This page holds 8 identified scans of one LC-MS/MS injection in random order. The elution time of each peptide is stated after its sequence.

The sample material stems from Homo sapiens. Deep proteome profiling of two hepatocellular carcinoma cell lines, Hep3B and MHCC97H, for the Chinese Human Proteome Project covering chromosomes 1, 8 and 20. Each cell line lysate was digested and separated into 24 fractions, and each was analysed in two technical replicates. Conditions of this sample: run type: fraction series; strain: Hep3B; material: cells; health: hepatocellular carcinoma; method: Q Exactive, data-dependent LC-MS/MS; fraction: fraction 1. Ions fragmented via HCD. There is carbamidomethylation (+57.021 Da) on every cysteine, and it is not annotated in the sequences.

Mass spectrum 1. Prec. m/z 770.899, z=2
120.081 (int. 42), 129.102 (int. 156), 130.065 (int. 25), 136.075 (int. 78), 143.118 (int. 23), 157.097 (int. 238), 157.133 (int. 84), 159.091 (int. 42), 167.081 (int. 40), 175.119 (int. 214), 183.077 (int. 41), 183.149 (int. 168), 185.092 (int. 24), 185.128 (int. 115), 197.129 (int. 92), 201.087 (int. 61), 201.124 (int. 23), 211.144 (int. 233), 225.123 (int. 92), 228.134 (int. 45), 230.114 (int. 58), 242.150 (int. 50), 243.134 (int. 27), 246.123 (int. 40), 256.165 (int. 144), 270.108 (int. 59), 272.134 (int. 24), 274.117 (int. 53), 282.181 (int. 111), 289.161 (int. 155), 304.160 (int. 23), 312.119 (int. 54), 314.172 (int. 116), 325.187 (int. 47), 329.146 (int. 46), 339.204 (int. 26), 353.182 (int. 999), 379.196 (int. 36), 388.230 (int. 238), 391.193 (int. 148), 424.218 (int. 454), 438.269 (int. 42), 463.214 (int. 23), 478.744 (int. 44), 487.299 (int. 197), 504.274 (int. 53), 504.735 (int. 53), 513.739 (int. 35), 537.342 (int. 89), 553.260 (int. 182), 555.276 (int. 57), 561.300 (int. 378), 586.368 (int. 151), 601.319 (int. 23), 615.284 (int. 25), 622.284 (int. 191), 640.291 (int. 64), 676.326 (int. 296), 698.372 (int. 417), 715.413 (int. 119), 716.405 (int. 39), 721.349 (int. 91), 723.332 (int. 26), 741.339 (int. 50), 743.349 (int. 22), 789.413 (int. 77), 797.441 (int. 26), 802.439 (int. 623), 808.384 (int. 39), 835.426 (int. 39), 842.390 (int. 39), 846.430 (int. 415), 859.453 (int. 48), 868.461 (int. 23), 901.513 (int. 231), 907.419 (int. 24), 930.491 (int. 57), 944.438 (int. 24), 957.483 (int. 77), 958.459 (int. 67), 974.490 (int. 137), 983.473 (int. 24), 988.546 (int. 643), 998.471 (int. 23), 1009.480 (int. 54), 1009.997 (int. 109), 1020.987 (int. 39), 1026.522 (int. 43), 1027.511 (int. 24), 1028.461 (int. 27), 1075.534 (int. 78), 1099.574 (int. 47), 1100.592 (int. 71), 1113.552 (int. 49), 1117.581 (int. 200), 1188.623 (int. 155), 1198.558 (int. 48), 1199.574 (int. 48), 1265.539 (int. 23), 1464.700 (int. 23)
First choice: [-17.0265]-QLQAESVSEVVVNR
Probability: 0.99
Interpreted peaks: y1 = 175.119; int(AE-18) = 183.077; a2 = 197.129; int(AE) = 201.087; b2 = 225.123; int(LQ) = 242.150; y2-17 = 272.134; y2 = 289.161; a3 = 325.187; int(QAE) = 329.146; b3 = 353.182; y3 = 388.230; b4 = 424.218; y4 = 487.299; b5 = 553.260; y5 = 586.368; b6-18 = 622.284; b6 = 640.291; y6-17 = 698.372; y6 = 715.413; b7-18 = 721.349; y7 = 802.439; b8-18 = 808.384; y8 = 901.513; y9 = 988.546; y10-18 = 1099.574; y10 = 1117.581; y11 = 1188.623
RT: 35.5 min

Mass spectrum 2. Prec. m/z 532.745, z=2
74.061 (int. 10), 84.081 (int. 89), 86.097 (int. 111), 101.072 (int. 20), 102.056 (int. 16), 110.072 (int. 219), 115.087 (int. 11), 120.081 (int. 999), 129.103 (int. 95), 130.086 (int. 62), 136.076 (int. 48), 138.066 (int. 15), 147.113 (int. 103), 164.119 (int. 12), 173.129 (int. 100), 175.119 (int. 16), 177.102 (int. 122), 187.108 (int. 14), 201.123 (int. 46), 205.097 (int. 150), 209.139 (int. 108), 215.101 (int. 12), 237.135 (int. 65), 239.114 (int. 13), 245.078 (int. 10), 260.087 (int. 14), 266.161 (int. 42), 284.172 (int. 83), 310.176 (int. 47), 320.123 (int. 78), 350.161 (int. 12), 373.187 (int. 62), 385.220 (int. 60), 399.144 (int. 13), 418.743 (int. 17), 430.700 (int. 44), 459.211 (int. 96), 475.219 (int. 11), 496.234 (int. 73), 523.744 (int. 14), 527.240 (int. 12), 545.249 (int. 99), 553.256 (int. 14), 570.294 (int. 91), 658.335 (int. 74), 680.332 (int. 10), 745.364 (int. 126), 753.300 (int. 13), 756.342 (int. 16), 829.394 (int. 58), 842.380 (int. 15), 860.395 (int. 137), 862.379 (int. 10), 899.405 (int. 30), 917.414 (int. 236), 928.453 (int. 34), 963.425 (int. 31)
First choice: FGDSLCTHK
Probability: 0.99
Interpreted peaks: Imm-T = 74.061; Imm-K-17 = 84.081; Imm-L/I = 86.097; Imm-H = 110.072; Imm-F = 120.081; y1-18 = 129.103; y1-17 = 130.086; y1 = 147.113; int(SL-28) = 173.129; a2 = 177.102; int(SL) = 201.123; b2 = 205.097; int(TH) = 239.114; int(GDS) = 260.087; y2-18 = 266.161; y2 = 284.172; b3 = 320.123; y6^2 = 373.187; y3 = 385.220; int(CTH) = 399.144; y7^2 = 430.700; y8^2 = 459.211; p-18^2 = 523.744; y4-18 = 527.240; y4 = 545.249; y5 = 658.335; y6 = 745.364; y7-18 = 842.380; y7 = 860.395; y8-18 = 899.405; y8 = 917.414
Further peaks fit a co-eluting peptide: HVMQPYYK, 2+, precursor 533.26. Ions: b2 = 237.135; y2 = 310.176; b4 = 496.234; y4 = 570.294; y6 = 829.394; y7 = 928.453
RT: 13.9 min

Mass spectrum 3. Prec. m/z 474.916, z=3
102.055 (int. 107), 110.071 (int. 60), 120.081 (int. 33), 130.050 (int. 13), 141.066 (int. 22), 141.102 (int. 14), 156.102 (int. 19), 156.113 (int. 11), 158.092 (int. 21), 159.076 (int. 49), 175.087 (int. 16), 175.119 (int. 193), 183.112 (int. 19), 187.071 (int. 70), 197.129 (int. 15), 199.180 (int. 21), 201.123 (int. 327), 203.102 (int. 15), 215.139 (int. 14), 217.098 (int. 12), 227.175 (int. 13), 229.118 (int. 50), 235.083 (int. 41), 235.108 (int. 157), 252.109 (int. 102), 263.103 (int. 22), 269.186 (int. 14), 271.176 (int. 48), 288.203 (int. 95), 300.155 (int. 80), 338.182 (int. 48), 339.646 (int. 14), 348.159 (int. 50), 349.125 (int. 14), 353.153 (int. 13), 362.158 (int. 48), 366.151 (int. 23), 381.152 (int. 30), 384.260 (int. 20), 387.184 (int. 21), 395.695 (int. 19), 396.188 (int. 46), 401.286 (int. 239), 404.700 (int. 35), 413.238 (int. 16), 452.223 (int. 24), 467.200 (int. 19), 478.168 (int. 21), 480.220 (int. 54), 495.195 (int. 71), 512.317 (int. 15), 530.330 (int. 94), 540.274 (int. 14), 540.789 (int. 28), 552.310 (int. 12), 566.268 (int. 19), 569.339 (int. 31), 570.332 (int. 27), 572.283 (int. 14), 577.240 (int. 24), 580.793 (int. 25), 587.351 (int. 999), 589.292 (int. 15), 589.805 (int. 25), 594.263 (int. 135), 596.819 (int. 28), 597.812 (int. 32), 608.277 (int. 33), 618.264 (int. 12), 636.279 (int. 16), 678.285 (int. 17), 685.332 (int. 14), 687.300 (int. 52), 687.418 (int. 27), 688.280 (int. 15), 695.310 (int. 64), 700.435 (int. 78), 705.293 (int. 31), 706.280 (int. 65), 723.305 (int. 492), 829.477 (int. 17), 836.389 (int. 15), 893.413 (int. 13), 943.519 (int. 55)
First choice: DLNHNEIGELIR
Probability: 0.99
Interpreted peaks: Imm-E = 102.055; Imm-H = 110.071; y1-17 = 158.092; int(GE-28) = 159.076; y1 = 175.119; int(GE) = 187.071; int(LI-28) = 199.180; a2 = 201.123; int(LI) = 227.175; b2 = 229.118; int(NH) = 252.109; y2-17 = 271.176; y2 = 288.203; int(EIG) = 300.155; b6-18^2 = 353.153; b6^2 = 362.158; int(NHN) = 366.151; int(HNE) = 381.152; y3-17 = 384.260; y3 = 401.286; int(IGEL) = 413.238; a4 = 452.223; b4 = 480.220; int(NHNE) = 495.195; y4-18 = 512.317; y4 = 530.330; y9^2 = 540.789; a5 = 566.268; y5-18 = 569.339; b5-17 = 577.240; y5 = 587.351; b5 = 594.263; y10^2 = 597.812; a6 = 695.310; y6 = 700.435; b6-18 = 705.293; b6-17 = 706.280; b6 = 723.305; y7 = 829.477; b7 = 836.389; b8 = 893.413; y8 = 943.519
RT: 31.4 min

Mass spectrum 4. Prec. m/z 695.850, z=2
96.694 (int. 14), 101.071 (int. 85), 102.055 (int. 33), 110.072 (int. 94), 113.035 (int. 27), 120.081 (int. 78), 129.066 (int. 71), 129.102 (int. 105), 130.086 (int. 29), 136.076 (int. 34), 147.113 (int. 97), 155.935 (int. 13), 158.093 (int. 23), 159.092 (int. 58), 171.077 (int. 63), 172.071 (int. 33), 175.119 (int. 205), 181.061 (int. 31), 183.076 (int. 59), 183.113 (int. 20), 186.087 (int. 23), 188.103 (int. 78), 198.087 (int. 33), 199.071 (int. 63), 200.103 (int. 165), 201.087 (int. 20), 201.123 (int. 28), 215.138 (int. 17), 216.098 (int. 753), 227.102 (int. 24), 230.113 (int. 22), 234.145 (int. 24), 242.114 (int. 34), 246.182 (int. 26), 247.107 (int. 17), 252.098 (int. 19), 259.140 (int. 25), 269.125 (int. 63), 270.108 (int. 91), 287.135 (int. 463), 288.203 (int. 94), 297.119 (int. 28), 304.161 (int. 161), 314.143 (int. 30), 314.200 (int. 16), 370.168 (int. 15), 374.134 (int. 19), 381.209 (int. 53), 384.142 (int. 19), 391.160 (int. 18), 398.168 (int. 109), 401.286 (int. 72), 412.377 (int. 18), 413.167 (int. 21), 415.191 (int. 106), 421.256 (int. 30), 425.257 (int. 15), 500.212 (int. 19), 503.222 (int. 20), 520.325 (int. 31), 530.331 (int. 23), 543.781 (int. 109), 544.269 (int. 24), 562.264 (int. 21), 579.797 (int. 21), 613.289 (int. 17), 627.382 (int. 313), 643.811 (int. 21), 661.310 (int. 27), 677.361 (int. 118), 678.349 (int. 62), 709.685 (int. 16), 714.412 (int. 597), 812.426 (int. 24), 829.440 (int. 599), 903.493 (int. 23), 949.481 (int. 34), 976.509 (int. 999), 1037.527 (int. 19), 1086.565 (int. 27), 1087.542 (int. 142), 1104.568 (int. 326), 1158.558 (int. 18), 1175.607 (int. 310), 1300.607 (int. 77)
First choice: TNAQFDSPEILR
Probability: 0.99
Interpreted peaks: Imm-Q = 101.071; Imm-E = 102.055; Imm-F = 120.081; y1-17 = 158.093; y1 = 175.119; int(NA) = 186.087; a2 = 188.103; b2-18 = 198.087; b2-17 = 199.071; int(AQ) = 200.103; b2 = 216.098; int(PE) = 227.102; a3 = 259.140; b3-18 = 269.125; b3-17 = 270.108; b3 = 287.135; y2 = 288.203; int(NAQ) = 314.143; int(QFD) = 391.160; b4-17 = 398.168; y3 = 401.286; b4 = 415.191; y4 = 530.331; y9-18^2 = 543.781; y9-17^2 = 544.269; b5 = 562.264; y10-17^2 = 579.797; y5 = 627.382; y6 = 714.412; y7 = 829.440; y8 = 976.509; y9-18 = 1086.565; y9-17 = 1087.542; y9 = 1104.568; y10 = 1175.607
RT: 29.1 min

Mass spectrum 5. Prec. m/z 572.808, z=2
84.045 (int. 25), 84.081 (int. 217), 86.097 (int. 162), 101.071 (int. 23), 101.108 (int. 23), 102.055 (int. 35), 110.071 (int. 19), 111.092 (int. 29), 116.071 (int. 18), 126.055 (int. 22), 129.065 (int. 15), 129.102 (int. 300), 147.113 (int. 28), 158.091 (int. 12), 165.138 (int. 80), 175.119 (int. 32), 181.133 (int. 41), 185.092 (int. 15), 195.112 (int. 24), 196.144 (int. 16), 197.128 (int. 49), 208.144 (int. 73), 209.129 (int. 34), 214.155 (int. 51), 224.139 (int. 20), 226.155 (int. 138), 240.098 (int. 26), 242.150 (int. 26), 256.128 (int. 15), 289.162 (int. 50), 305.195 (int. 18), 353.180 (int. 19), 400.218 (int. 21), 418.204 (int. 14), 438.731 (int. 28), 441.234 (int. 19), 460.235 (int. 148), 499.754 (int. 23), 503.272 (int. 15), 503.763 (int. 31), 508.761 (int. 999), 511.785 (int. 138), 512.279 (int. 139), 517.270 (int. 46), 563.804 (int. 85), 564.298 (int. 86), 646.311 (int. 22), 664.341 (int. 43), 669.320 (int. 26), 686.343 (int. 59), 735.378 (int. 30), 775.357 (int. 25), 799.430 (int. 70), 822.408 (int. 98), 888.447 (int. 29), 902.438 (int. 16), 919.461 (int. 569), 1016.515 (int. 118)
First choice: KPPSAFVEGGR
Probability: 0.99
Interpreted peaks: Imm-E-18 = 84.045; Imm-K-17 = 84.081; a1 = 101.108; Imm-E = 102.055; y1-17 = 158.091; y1 = 175.119; int(PS) = 185.092; int(PP) = 195.112; b2-18 = 208.144; b2-17 = 209.129; b2 = 226.155; int(PSA) = 256.128; y3 = 289.162; b3-18 = 305.195; int(PPSA) = 353.180; y4 = 418.204; y9^2 = 460.235; y10-18^2 = 499.754; y10^2 = 508.761; y5 = 517.270; p-18^2 = 563.804; p-17^2 = 564.298; y6 = 664.341; y7 = 735.378; y8 = 822.408; y9-17 = 902.438; y9 = 919.461; y10 = 1016.515
RT: 14.6 min

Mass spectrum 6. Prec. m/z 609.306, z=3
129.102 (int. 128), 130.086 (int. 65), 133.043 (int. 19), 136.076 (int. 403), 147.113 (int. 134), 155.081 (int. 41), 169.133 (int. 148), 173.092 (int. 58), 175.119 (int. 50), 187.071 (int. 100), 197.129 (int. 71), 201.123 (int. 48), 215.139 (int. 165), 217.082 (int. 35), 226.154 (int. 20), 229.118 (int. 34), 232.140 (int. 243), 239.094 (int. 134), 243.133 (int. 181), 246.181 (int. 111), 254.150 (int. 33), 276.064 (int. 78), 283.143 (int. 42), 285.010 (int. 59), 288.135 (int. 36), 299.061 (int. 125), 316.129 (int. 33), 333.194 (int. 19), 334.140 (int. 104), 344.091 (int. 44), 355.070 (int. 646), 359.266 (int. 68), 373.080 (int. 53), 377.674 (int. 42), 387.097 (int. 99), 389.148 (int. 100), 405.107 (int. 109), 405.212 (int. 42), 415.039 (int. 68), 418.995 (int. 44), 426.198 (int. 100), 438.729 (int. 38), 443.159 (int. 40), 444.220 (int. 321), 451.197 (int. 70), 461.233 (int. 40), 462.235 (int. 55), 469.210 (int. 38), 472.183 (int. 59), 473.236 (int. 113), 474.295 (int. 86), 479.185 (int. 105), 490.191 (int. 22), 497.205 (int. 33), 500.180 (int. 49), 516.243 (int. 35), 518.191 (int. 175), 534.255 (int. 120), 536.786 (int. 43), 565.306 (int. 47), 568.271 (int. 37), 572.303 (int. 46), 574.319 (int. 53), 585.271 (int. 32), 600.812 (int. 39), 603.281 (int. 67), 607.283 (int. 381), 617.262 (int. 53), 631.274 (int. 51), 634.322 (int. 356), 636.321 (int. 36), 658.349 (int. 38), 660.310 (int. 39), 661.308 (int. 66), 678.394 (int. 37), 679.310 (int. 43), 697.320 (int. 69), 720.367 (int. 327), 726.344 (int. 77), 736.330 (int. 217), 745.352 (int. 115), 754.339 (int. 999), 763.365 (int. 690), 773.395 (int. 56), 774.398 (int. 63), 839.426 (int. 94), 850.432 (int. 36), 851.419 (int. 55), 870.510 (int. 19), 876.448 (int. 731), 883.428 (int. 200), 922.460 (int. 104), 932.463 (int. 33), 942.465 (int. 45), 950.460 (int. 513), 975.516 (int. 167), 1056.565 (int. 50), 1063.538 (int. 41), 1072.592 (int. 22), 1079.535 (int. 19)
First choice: KFEEYGPVIECDIVK
Probability: 0.99
Interpreted peaks: y1-18 = 129.102; y1-17 = 130.086; Imm-C(cam) = 133.043; Imm-Y = 136.076; y1 = 147.113; int(GP) = 155.081; int(PV-28) = 169.133; int(PV) = 197.129; int(DI-28) = 201.123; int(IE-28) = 215.139; int(DI) = 229.118; int(IE) = 243.133; y2 = 246.181; int(GPV) = 254.150; int(CD) = 276.064; y3 = 359.266; b6^2 = 377.674; int(ECD-18) = 387.097; int(CDI) = 389.148; int(ECD) = 405.107; b3 = 405.212; b7^2 = 426.198; y7^2 = 438.729; y4 = 474.295; b4-18 = 516.243; int(IECD) = 518.191; b4 = 534.255; y9^2 = 536.786; y5 = 634.322; b5-18 = 679.310; b5 = 697.320; a6 = 726.344; b6-18 = 736.330; y6-18 = 745.352; b6 = 754.339; y6 = 763.365; y7 = 876.448; a8 = 922.460; b8 = 950.460; y8 = 975.516; b9 = 1063.538
RT: 32.9 min

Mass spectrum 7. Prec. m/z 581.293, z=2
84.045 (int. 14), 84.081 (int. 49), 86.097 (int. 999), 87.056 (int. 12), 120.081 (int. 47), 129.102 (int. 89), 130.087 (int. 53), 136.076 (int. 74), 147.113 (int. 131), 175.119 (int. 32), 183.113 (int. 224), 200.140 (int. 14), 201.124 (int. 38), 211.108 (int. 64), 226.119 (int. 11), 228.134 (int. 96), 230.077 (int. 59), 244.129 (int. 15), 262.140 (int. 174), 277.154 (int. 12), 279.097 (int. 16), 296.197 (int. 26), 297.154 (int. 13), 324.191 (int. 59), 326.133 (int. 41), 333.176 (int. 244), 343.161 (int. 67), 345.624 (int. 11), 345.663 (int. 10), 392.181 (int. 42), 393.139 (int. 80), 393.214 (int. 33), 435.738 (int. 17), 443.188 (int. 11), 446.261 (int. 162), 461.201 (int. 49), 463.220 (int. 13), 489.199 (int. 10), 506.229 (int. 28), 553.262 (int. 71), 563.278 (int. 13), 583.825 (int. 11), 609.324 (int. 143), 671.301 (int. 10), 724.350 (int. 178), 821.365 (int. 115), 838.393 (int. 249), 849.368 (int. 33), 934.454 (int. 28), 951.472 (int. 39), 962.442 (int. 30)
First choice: [-17.0265]-QVLNDYLADK
Probability: 0.99
Interpreted peaks: a1 = 84.045; Imm-K-17 = 84.081; Imm-L/I = 86.097; Imm-N = 87.056; y1-18 = 129.102; y1-17 = 130.087; Imm-Y = 136.076; y1 = 147.113; a2 = 183.113; int(LN-28) = 200.140; b2 = 211.108; int(LN) = 228.134; int(ND) = 230.077; y2-18 = 244.129; y2 = 262.140; int(YL) = 277.154; int(DY) = 279.097; a3 = 296.197; b3 = 324.191; y3 = 333.176; int(LND) = 343.161; int(DYL) = 392.181; int(NDY) = 393.139; y4 = 446.261; int(DYLA) = 463.220; b5 = 553.262; y5 = 609.324; y6 = 724.350; y7-17 = 821.365; y7 = 838.393; y8-17 = 934.454; y8 = 951.472
RT: 37.0 min

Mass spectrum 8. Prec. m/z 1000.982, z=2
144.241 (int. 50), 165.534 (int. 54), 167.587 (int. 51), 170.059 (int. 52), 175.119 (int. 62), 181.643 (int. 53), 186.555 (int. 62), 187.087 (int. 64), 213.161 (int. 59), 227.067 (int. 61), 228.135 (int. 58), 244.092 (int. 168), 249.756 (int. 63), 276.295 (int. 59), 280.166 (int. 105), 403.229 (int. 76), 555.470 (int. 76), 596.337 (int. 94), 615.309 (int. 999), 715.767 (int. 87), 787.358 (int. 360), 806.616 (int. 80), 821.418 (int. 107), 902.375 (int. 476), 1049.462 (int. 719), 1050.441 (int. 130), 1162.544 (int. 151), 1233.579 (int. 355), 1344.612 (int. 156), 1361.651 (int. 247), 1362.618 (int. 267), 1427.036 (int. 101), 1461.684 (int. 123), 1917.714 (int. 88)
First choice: DQPSLVQAIFN[+0.9840]GDPDEVR
Probability: 0.99
Interpreted peaks: y1 = 175.119; int(LV) = 213.161; b2-17 = 227.067; int(VQ) = 228.135; b2 = 244.092; y3 = 403.229; int(PSLVQA) = 596.337; y5 = 615.309; y7 = 787.358; b8-18 = 821.418; y8 = 902.375; y9 = 1049.462; y10 = 1162.544; y11 = 1233.579; y12-17 = 1344.612; y12 = 1361.651
RT: 47.3 min